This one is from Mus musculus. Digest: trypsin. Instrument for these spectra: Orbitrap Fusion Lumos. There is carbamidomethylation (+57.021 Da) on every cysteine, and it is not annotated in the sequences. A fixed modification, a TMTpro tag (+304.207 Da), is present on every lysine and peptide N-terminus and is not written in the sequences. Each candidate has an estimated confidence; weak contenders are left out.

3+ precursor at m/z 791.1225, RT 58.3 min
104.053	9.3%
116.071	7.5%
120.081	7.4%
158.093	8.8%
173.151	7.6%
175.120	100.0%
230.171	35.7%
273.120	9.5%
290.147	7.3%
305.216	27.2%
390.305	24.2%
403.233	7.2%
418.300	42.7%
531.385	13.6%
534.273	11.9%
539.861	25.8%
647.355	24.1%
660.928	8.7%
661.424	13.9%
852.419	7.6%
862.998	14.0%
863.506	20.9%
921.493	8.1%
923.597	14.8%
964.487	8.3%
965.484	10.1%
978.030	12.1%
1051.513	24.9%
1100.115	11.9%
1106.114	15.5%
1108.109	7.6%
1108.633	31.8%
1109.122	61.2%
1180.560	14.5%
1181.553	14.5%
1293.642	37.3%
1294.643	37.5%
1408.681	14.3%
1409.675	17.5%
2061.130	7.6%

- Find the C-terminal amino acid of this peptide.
  R, that is, arginine.

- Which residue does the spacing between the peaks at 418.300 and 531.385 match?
  The step is 113.085; leucine or isoleucine (L/I) has residue mass 113.084 and matches it.

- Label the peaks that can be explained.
  y1 = 175.120 | y2 = 290.147 | y3 = 403.233 | y4 = 534.273 | y5 = 647.355 | y8 = 964.487 | y9 = 1051.513 | y10 = 1180.560 | y11 = 1293.642 | y12 = 1408.681 | b1 = 418.300 | b2 = 531.385 | b4 2+ = 539.861 | b6 2+ = 660.928 | b10 2+ = 862.998 | y1-NH3 = 158.093 | y2-NH3 = 273.120 | a1 = 390.305 | internal LKD = 661.424 | immonium M = 104.053 | cleaved tag = 305.216 | b10 2+ M+1 = 863.506 | y8 M+1 = 965.484 | y10 M+1 = 1181.553 | y11 M+1 = 1294.643 | y12 M+1 = 1409.675

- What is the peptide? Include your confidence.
  ILKDIESSTEIMLDR (99%)

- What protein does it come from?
  Diacylglycerol kinase beta (Dgkb, Q6NS52), residues 545 to 559.